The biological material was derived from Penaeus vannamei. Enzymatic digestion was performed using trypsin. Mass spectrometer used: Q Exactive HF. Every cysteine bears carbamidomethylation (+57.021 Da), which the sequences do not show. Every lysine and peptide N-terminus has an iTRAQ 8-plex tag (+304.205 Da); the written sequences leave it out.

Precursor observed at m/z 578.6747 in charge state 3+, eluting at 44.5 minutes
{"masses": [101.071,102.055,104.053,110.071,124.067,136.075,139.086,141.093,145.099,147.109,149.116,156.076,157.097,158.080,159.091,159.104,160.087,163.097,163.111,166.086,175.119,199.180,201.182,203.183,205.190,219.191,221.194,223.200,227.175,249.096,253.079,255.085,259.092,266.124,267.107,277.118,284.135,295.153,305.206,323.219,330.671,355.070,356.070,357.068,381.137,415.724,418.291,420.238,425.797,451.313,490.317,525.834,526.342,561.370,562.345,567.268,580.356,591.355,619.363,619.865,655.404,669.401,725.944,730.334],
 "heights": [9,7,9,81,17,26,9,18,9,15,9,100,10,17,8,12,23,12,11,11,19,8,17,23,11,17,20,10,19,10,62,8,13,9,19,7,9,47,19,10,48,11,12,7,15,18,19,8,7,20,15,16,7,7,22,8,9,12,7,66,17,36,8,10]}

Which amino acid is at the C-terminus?
Histidine, H.

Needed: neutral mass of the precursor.
First m/z − 1.00728, then × 3: 1733.002 Da.

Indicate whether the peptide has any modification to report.
Negative.

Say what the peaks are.
156.08 (y1+); 284.14 (y2+); 418.29 (b1+); 425.80 (b2++); 490.32 (b3++); 525.83 (b4++); 591.36 (b5++); 619.87 (b6++); 669.40 (b7++); 725.94 (b8++); 266.12 (y2-H2O+); 267.11 (y2-NH3+); 101.07 (Q immonium); 102.06 (E immonium); 104.05 (M immonium); 110.07 (H immonium); 305.21 (whole tag)

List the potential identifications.
- LKEAMGVLQH (prob. 99%)